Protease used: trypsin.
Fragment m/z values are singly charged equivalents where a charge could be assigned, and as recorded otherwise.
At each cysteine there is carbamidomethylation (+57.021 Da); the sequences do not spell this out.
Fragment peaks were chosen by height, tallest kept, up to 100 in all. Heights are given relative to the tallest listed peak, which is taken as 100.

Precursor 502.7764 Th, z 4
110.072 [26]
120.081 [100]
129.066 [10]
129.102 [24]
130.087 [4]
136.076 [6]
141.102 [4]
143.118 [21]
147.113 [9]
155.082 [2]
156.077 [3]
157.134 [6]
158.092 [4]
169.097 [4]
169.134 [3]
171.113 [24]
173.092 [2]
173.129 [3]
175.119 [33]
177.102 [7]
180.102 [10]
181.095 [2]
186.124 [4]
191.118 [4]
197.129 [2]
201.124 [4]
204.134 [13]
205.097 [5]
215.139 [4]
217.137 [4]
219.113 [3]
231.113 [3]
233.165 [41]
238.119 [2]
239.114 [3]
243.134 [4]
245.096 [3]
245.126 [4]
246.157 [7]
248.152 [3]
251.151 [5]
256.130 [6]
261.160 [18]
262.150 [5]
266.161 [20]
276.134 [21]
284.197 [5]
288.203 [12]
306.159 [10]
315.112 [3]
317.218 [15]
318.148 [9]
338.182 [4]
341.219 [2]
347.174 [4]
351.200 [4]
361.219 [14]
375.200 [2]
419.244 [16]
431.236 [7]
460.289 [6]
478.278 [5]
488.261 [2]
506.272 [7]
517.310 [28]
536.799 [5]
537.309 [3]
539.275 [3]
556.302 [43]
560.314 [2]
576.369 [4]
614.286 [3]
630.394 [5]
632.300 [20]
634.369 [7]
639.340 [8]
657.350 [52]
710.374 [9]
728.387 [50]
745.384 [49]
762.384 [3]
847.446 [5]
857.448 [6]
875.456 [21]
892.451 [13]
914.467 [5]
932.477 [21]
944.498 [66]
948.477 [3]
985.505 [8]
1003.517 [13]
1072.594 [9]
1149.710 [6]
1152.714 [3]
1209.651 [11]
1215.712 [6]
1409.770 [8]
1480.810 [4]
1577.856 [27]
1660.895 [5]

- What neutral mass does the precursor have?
  2007.076 Da [(m/z − 1.00728) × 4].

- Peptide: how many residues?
  Its length is 19 residues.

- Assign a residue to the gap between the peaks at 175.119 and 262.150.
  Observed 87.031, residue mass 87.032, matched to serine (S).

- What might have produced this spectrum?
  IGIM[+15.9949]PASIHKPGCIGVVSR
Assignment confidence: very high

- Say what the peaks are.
  175.119 y1; 262.150 y2; 361.219 y3; 460.289 y4; 517.310 y5; 630.394 y6; 847.446 y8; 944.498 y9; 1072.594 y10; 536.799 y10++; 1209.651 y11; 1409.770 y13; 1480.810 y14; 1577.856 y15; 171.113 b2; 284.197 b3; 431.236 b4; 158.092 y1-NH3; 245.126 y2-NH3; 1660.895 y16-CH4SO; 143.118 a2; 238.119 int(PAS-H2O); 256.130 int(PAS); 315.112 int(PGC); 318.148 int(GIM[+15.9949]); 338.182 int(SIH); 506.272 int(PASIH); 634.369 int(PASIHK); 110.072 H immonium

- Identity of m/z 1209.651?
  At m/z 1209.651 the ion is y11, which denotes the last 11 residues (HKPGCIGVVSR), charge 1+.

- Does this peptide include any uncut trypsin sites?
  No.

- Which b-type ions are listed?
  b2, b3 and b4.

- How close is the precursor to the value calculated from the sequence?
  m/z calculated: 502.7762. Resulting error: +0.4 ppm.